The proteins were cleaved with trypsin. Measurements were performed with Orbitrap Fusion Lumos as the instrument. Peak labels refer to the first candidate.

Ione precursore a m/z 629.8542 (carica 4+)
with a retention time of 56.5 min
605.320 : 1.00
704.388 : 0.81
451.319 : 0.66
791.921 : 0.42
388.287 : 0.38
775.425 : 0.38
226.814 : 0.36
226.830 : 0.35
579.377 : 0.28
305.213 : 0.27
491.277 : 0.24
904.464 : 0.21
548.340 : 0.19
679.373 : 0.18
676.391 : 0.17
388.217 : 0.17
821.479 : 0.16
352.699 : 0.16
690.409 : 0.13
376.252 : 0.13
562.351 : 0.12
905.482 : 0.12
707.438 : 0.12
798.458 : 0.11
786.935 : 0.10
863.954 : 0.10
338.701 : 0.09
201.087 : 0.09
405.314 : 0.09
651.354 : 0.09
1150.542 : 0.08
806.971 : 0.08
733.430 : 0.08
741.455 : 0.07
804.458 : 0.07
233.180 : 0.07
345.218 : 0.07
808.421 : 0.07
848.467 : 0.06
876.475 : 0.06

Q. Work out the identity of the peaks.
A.
451.319 → y1 +K[+304.2071]
579.377 → y2 +Q
707.438 → y3 +Q
821.479 → y4 +N
741.455 → y7(2+) +DK[+304.2071]I
806.971 → y8(2+) +M
376.252 → b1 +[+304.2071]-A
491.277 → b2 +N[+0.9840]
605.320 → b4 +GG
704.388 → b5 +V
775.425 → b6 +A
904.464 → b7 +E
1150.542 → b9 +MD
791.921 → b10(2+) +K[+304.2071]
848.467 → b11(2+) +I
905.482 → b12(2+) +N
562.351 → y2-NH3
690.409 → y3-NH3
804.458 → y4-NH3
798.458 → y8-NH3(2+)
676.391 → a5
876.475 → a7
201.087 → internal-AE
679.373 → internal-MDK[+304.2071]
808.421 → internal-EMDK[+304.2071]
305.213 → cleaved tag

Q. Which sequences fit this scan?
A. [+304.2071]-AN[+0.9840]GGVAEMDK[+304.2071]INQQK[+304.2071] (99%)

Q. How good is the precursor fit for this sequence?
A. The theoretical m/z is 629.8544, which gives an error of -0.4 ppm.